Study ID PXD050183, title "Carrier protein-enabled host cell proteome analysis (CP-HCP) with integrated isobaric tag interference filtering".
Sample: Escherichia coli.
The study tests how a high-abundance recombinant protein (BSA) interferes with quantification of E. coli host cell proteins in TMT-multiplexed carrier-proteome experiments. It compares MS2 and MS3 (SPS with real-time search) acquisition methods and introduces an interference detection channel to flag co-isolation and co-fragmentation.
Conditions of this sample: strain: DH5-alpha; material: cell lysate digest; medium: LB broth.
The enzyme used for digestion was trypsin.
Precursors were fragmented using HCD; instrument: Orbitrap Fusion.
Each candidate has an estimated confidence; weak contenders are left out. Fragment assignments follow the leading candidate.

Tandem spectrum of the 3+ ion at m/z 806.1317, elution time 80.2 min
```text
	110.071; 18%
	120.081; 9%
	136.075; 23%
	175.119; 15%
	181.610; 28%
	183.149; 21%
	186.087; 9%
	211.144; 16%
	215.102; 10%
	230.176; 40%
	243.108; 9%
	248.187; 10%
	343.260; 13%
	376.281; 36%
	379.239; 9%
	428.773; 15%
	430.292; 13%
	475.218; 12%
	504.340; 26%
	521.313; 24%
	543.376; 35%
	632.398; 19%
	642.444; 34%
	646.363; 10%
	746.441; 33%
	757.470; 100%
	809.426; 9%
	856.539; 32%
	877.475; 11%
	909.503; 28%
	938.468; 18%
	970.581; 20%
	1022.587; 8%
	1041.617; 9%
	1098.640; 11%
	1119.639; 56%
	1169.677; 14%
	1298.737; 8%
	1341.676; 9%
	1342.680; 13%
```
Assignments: 376.281 [y1] | 504.340 [y2] | 632.398 [y3] | 746.441 [y4] | 909.503 [y5] | 1022.587 [y6] | 1119.639 [y7] | 343.260 [b1] | 430.292 [b2] | 543.376 [b3] | 642.444 [b4] | 757.470 [b5] | 856.539 [b6] | 970.581 [b7] | 1041.617 [b8] | 1098.640 [b9] | 1169.677 [b10] | 183.149 [int PL-CO] | 186.087 [int NA] | 211.144 [int PL] | 215.102 [int VD] | 243.108 [int NQ] | 136.075 [immonium Y]
Call: (tmt)-LSIVDVNAGAQPLYNQQK(tmt)
Confidence in the match: 99%
Lower-ranked matches: -
Modified residues: a TMT 6/10/11-plex tag on the N-terminus and a TMT 6/10/11-plex tag on K18
Monoisotopic mass: 2415.3528 Da
Precursor error: +8.5 ppm
Explained intensity: 69%
Bond coverage: 17 of 17
Observed mass: 2415.373 Da